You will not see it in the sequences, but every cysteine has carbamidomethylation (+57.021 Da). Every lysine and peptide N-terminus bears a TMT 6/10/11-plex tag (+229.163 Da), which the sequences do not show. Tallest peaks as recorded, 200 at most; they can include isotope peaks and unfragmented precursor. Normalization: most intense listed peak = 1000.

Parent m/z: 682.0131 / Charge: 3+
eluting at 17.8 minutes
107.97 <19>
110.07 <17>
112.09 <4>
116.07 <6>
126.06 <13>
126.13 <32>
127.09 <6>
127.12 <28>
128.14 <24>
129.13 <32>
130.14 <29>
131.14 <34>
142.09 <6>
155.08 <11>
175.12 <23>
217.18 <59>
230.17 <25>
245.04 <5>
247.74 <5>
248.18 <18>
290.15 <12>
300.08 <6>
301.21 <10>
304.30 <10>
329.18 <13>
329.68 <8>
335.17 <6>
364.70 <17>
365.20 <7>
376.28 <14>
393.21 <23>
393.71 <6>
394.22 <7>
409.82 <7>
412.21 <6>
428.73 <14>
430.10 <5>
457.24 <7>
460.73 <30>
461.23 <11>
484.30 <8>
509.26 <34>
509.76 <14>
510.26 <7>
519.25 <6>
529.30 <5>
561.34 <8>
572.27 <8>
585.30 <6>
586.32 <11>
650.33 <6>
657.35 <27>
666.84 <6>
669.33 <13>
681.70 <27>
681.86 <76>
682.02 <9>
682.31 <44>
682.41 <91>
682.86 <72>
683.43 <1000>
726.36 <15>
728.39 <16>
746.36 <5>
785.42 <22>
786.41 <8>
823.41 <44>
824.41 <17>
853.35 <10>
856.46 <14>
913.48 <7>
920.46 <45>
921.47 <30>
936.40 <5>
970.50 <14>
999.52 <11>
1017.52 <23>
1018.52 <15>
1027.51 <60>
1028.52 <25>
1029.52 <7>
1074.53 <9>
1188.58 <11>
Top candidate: AGGGGGAAGAGGGPPPGPPGAGDR
Probability correct: 99%
Modifications: only the fixed ones
Molecular formula: C82[13C]4H135N28[15N]O29
Calculated mass: 2043.0085 Da
Explained intensity: 32%
Cleavages seen: 17 of 23
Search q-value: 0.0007
Protein match: Far upstream element-binding protein 2 (Khsrp, Q99PF5)
Protein positions: 17-40
Protein's organism: Rattus norvegicus
Neutral mass: 2043.017 Da
Stretches of unproven order: P19-G22
Peak assignments:
- R-17 immonium, 112.09
- reporter ion, 126.13
- internal GP-28, 127.09
- reporter ion, 127.12
- reporter ion, 128.14
- reporter ion, 129.13
- reporter ion, 130.14
- reporter ion, 131.14
- internal GP, 155.08
- y1, 175.12
- whole tag, 230.17
- y2, 290.15
- b1, 301.21
- y7^2, 335.17
- y9^2, 412.21
- y10^2, 460.73
- y10^2 M+1, 461.23
- y11^2, 509.26
- b5, 529.30
- y6, 572.27
- b6, 586.32
- b7, 657.35
- y7, 669.33
- y8, 726.36
- b8, 728.39
- b9, 785.42
- y9, 823.41
- y9 M+1, 824.41
- b10, 856.46
- b11, 913.48
- y10, 920.46
- y10 M+1, 921.47
- b12, 970.50
- y11-18, 999.52
- y11, 1017.52
- y11 M+1, 1018.52
- b13, 1027.51
- b13 M+1, 1028.52
- b13 M+2, 1029.52
- y12, 1074.53
- y14, 1188.58

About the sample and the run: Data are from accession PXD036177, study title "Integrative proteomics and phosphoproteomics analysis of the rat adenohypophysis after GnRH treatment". The origin of the sample is Rattus norvegicus. Experimental condition: material: adenohypophysis; multiplexed conditions: negative control and GnRH (gonadorelin) treated. Protein digestion was performed with trypsin. Which instrument and fragmentation? Q Exactive HF and HCD.